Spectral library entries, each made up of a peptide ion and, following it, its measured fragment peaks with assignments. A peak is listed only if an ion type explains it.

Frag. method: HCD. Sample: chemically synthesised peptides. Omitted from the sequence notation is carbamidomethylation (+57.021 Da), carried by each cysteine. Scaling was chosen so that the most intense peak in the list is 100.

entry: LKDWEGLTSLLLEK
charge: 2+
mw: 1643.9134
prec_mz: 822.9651
mzs: [129.102, 130.086, 147.113, 159.092, 227.176, 242.186, 244.130, 258.145, 274.118, 276.155, 284.161, 302.114, 302.171, 314.208, 339.203, 357.213, 389.239, 415.254, 431.155, 502.324, 615.406, 702.441, 803.491, 973.594, 1030.522, 1102.637, 1143.606, 1403.746]
intensities: [100, 7, 12, 5, 4, 14, 4, 17, 5, 13, 4, 9, 4, 4, 4, 18, 13, 4, 4, 14, 5, 6, 7, 10, 4, 6, 5, 5]
label: ["y1-18", "y1-17", "y1", "imm. W", "int LL", "b2", "int KD", "y2-18", "int DW-28", "y2", "int LTS-18", "int DW", "int LTS", "int SLL", "b3-18", "b3", "y3", "int LTSL", "int DWE", "y4", "y5", "y6", "y7", "y9", "b9", "y10", "b10", "y12"]
Match confidence: very strong, 99%

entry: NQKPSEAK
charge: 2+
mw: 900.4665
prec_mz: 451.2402
mzs: [129.102, 130.086, 147.113, 200.140, 201.123, 218.150, 226.082, 243.109, 296.124, 314.134, 329.182, 330.189, 354.176, 385.170, 385.216, 385.707, 394.218, 434.222, 442.231, 442.727, 513.266, 531.277, 641.362, 659.372, 684.333, 770.406]
intensities: [35, 10, 18, 5, 4, 37, 19, 25, 4, 10, 4, 6, 5, 11, 10, 15, 5, 17, 6, 18, 12, 100, 7, 47, 6, 8]
label: ["y1-18", "y1-17", "y1", "y2-18", "y2-17", "y2", "b2-17", "b2", "int PSE-18", "int PSE", "y3-18", "y6^2", "b3-17", "int PSEA", "y7-18^2", "y7-17^2", "y7^2", "y4", "precursor-18^2", "precursor-17^2", "y5-18", "y5", "y6-18", "y6", "b6", "y7-17"]
Match confidence: very strong, 99%

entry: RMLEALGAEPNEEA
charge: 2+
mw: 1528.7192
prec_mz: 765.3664
mzs: [201.087, 212.103, 219.098, 244.093, 330.130, 341.146, 348.140, 373.135, 401.233, 470.188, 530.276, 541.226, 542.208, 559.236, 591.802, 601.313, 656.322, 688.279, 712.333, 714.397, 720.844, 756.362, 756.858, 771.419, 816.337, 842.456, 929.421, 943.504, 971.498, 1182.595, 1311.637]
intensities: [10, 7, 3, 2, 3, 18, 2, 3, 2, 22, 5, 6, 4, 57, 2, 7, 19, 7, 3, 26, 6, 2, 4, 5, 5, 25, 3, 3, 100, 6, 10]
label: ["y2-18", "int PN", "y2", "int NE", "y3-18", "int EPN", "y3", "int NEE", "b3", "int EPNE", "b4", "y5-18", "y5-17", "y5", "b11^2", "b5", "b12^2", "y6", "b13-17^2", "b6", "b13^2", "precursor-18^2", "precursor-17^2", "b7", "y8", "b8", "y9", "a9", "b9", "b11", "b12"]
Match confidence: very strong, 99%